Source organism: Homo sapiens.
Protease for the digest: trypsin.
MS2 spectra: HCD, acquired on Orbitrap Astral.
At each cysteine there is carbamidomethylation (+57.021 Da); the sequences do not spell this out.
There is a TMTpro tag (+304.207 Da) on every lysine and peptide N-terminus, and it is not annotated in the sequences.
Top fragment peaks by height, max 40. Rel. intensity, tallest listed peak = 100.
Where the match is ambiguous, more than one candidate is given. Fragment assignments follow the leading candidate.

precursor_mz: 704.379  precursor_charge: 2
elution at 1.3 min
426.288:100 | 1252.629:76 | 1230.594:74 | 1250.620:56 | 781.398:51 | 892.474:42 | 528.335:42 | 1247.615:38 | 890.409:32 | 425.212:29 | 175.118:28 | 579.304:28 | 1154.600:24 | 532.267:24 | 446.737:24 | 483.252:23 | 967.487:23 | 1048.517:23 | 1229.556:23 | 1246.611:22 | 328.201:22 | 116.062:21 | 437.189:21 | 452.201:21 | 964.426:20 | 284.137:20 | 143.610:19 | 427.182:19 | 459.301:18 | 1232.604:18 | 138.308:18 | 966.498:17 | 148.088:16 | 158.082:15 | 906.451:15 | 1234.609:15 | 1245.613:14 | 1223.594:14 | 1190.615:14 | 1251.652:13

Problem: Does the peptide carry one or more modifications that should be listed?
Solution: No, nothing to report.

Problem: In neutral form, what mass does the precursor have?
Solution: 1406.743 Da, from (m/z − 1.00728) × 2.

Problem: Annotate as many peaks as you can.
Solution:
mz,ion
175.12,y1
328.20,y3-17
446.74,b6^2
532.27,b8^2
781.40,y8
892.47,b6
966.50,y10

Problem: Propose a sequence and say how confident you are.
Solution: {"HNAHGAGNGLR": "99%"}

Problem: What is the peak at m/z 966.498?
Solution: m/z 966.498 is y10: the last 10 residues (NAHGAGNGLR), charge 1+.

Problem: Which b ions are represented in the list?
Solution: b6 and b8.